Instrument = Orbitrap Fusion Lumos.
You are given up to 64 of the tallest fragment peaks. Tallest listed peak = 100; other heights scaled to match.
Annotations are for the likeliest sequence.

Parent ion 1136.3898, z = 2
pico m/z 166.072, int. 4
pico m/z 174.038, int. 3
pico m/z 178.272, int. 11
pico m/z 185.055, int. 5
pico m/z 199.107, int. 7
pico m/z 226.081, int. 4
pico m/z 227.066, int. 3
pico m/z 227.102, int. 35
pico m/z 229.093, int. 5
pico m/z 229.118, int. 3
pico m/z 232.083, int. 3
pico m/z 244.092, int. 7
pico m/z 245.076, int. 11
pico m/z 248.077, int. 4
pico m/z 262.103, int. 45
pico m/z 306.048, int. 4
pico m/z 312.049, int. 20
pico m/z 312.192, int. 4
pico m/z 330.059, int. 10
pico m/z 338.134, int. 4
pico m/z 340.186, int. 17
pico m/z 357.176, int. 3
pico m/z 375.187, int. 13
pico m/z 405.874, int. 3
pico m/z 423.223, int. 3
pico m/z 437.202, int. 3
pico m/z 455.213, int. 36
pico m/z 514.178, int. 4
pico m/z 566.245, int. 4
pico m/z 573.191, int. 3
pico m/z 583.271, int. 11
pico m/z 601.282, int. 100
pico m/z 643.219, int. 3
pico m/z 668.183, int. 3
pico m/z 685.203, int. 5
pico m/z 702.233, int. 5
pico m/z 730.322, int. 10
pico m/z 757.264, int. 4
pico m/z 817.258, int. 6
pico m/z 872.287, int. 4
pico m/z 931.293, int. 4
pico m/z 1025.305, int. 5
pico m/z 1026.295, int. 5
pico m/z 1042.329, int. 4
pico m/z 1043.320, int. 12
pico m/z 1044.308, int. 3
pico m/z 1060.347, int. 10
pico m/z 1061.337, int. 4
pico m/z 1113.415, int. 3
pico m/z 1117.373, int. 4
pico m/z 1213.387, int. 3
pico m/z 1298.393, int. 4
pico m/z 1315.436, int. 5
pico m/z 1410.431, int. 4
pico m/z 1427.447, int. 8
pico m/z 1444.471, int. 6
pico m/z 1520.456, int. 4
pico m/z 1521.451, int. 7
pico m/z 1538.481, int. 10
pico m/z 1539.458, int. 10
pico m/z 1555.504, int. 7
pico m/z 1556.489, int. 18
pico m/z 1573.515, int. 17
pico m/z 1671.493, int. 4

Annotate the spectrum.
262.103: y2 +DQ, 375.187: y3 +I, 601.282: y5 +PE, 730.322: y6 +E, 229.093: b2 +NN, 573.191: b5 +DDN, 702.233: b6 +E, 817.258: b7 +D, 931.293: b8 +N, 1060.347: b9 +E, 1117.373: b10 +G, 1671.493: b14, 244.092: y2-H2O, 245.076: y2-NH3, 357.176: y3-H2O, 583.271: y5-H2O, 685.203: b6-NH3, 1042.329: b9-H2O, 1043.320: b9-NH3, 1315.436: b12-H3PO4, 1444.471: b13-H3PO4, 1573.515: b14-H3PO4, 199.107: int(EP-CO), 227.102: int(EP), 229.118: int(ID), 340.186: int(PEI), 455.213: int(PEID), 1044.308: b9-NH3 M+1, 1061.337: b9 M+1

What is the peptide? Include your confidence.
NNDDNEDNEGS[Phospho]EEEPEIDQ
Confidence: secure, 99%
Also possible: none found